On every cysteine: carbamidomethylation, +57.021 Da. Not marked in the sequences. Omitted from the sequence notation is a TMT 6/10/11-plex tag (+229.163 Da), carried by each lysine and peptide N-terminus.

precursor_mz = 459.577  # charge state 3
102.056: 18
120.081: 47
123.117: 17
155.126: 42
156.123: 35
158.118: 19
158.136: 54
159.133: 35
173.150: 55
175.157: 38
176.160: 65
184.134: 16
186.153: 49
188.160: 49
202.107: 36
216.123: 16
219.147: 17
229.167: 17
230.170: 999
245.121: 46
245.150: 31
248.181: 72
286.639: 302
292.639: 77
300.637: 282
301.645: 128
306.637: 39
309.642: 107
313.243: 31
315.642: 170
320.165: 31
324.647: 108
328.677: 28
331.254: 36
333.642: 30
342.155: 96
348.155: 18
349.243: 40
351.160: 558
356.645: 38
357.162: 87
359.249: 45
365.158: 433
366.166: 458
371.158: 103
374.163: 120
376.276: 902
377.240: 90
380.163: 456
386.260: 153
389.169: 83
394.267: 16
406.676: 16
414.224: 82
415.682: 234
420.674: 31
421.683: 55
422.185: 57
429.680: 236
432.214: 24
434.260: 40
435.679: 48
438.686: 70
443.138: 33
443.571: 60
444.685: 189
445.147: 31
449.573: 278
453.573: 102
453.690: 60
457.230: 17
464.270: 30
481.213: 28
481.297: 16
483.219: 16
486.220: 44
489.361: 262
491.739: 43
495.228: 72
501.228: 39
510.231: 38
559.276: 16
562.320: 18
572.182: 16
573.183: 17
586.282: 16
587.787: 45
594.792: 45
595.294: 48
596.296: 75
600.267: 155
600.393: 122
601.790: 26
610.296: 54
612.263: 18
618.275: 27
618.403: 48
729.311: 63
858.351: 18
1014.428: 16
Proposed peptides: {"FSQEEIK with a calcium ion in place of two protons (+37.947 Da) (unlocalised)": 0.90}
Measured neutral mass: 1375.709 Da
Peak annotations:
  230.170 cleaved tag
  376.276 y1
  489.361 y2
  600.393 y3-H2O
  453.573 parent-H2O+++
  377.240 b1
  618.403 y3
  120.081 imm F
  359.249 y1-NH3
  491.739 y6-H2O++
  349.243 a1
  464.270 b2
  102.056 imm E
  457.230 y5++

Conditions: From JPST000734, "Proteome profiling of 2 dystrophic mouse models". The sample was taken from Mus musculus. Sample details: strain: C57BL/6 background; material: tibialis anterior muscle; health: mixed: healthy and Duchenne muscular dystrophy models; time: 80 weeks of age; multiplexed genotypes: wild type, mdx, mdx52 (3 mice each); fraction: IEF fraction 49. Digestion enzyme: trypsin. Acquisition: HCD on Q Exactive.